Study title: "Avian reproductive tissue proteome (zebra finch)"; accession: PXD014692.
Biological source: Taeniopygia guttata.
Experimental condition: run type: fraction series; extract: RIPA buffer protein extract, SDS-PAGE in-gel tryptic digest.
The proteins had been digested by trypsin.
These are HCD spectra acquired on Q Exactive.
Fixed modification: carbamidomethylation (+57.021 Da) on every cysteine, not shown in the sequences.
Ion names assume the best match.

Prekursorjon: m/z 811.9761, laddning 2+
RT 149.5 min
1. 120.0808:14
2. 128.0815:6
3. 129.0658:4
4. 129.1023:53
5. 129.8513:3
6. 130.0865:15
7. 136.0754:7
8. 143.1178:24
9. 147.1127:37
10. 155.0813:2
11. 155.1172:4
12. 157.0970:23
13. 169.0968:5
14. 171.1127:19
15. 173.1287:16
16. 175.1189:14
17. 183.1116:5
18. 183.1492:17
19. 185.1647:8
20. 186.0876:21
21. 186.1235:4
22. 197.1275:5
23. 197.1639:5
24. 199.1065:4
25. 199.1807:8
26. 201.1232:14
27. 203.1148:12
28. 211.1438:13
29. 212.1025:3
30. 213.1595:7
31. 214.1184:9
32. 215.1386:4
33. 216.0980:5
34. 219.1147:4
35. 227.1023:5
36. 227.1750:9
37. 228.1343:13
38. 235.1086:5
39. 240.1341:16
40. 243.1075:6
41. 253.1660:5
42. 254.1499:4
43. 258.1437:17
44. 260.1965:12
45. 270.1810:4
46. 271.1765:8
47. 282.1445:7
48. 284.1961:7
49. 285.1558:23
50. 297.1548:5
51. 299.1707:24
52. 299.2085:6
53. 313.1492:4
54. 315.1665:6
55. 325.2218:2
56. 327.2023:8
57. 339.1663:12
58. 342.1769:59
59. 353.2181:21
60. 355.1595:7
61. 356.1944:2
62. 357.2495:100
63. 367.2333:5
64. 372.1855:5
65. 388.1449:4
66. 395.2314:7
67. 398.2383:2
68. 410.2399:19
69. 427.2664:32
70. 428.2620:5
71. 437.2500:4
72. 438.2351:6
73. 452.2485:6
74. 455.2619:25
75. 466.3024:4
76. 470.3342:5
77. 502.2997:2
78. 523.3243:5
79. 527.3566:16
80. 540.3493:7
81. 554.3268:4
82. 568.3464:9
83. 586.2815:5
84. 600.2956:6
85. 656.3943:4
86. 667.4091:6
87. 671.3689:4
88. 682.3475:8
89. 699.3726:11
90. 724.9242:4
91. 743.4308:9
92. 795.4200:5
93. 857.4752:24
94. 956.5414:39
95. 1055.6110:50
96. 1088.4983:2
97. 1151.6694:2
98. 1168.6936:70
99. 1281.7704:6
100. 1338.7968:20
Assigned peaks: 147.1127 y1; 260.1965 y2; 357.2495 y3; 470.3342 y4; 527.3566 y5; 656.3943 y6; 743.4308 y7; 857.4752 y8; 956.5414 y9; 1055.6110 y10; 1168.6936 y11; 1281.7704 y12; 1338.7968 y13; 157.0970 b2; 285.1558 b3; 342.1769 b4; 455.2619 b5; 568.3464 b6; 667.4091 b7; 130.0865 y1-NH3; 1151.6694 y11-NH3; 724.9242 y14-H2O++; 437.2500 b5-H2O; 438.2351 b5-NH3; 129.1023 a2; 427.2664 a5; 540.3493 a6; 143.1178 internal GI-CO; 171.1127 internal GI; 183.1492 internal IP-CO; 185.1647 internal IV-CO; 186.0876 internal QG; 186.1235 internal VN-CO; 199.1807 internal II-CO; 211.1438 internal IP; 213.1595 internal IV; 214.1184 internal VN; 227.1750 internal II; 228.1343 internal VQ; 284.1961 internal GII; 299.1707 internal QGI; 388.1449 internal NSEG; 398.2383 internal VQGI
Sequence: GVQGIIVVNSEGIPIK [almost certain, 99%]
Bonds covered: 14 of 15
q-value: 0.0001
Residues whose order the peaks leave open: G1-V2